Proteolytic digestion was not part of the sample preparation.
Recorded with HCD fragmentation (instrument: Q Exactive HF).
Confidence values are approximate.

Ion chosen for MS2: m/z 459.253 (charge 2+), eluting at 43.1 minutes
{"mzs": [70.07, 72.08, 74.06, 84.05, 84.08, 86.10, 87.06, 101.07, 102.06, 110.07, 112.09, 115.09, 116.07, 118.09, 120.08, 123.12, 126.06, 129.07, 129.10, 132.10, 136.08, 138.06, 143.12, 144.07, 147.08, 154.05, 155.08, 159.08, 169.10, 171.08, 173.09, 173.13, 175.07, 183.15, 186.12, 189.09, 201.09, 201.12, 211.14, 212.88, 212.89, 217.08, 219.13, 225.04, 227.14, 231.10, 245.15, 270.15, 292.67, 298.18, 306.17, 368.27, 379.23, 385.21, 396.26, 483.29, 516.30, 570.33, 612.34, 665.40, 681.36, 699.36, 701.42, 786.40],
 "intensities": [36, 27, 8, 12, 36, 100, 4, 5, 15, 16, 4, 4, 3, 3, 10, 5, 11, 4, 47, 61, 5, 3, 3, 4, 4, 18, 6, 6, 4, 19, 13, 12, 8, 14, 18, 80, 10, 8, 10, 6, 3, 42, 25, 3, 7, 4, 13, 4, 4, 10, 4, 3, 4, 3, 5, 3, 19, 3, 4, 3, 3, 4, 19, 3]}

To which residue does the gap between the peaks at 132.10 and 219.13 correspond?
The peaks are 87.03 apart, matching serine (S) with residue mass 87.03.

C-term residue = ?
Leucine or isoleucine, i.e. L/I.

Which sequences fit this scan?
SEGKPISSL
Estimated probability: 99%

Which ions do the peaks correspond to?
132.10 y1 | 219.13 y2 | 306.17 y3 | 516.30 y5 | 701.42 y7 | 217.08 b2 | 612.34 b6 | 699.36 b7 | 786.40 b8 | 201.12 y2-H2O | 681.36 b7-H2O | 189.09 a2 | 147.08 internal SS-CO | 175.07 internal SS | 183.15 internal PI-CO | 186.12 internal GK | 211.14 internal PI | 298.18 internal PIS | 385.21 internal PISS | 396.26 internal GKPI | 70.07 imm P | 84.05 imm E-H2O | 84.08 imm K-NH3 | 86.10 imm L/I | 102.06 imm E

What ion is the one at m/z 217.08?
Ion b2 is the peak at m/z 217.08: the first 2 residues (SE), charge 1+.

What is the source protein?
KN motif and ankyrin repeat domain-containing protein 1 (KANK1, Q14678), residues 932 to 940.

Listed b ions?
b2, b6, b7 and b8.

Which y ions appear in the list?
y1, y2, y3, y5 and y7.